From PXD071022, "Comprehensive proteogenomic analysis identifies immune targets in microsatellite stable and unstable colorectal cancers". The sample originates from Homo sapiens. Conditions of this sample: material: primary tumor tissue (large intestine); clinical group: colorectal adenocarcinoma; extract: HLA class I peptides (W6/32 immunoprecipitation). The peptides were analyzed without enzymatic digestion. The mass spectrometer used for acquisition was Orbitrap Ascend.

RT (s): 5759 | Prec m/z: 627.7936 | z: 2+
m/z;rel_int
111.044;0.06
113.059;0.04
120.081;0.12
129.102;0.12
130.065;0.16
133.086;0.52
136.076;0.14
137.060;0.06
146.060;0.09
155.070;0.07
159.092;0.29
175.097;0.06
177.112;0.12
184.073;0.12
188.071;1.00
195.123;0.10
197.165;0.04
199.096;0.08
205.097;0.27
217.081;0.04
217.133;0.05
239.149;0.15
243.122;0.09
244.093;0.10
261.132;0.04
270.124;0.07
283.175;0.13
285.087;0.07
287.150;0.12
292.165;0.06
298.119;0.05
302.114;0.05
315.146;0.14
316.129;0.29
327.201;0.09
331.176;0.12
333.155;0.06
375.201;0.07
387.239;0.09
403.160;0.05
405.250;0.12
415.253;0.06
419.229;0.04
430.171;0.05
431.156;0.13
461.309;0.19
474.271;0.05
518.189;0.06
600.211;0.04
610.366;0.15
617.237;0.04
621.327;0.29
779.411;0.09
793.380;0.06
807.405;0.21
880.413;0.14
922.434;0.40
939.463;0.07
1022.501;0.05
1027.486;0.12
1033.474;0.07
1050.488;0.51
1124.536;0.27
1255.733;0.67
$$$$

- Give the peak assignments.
  205.097 → y1
333.155 → y2
292.165 → b2
405.250 → b3
621.327 → b5
807.405 → b6
922.434 → b7
1050.488 → b8
315.146 → y2-H2O
316.129 → y2-NH3
430.171 → y3-H2O
431.156 → y3-NH3
617.237 → y4-NH3
387.239 → b3-H2O
474.271 → b4-H2O
1033.474 → b8-NH3
779.411 → a6
1022.501 → a8
403.160 → int SEW
518.189 → int SEWD
136.076 → Y immonium
159.092 → W immonium

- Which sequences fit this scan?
  KYLSEWDQW
How sure: very high, 99%
Lower-ranked matches: none close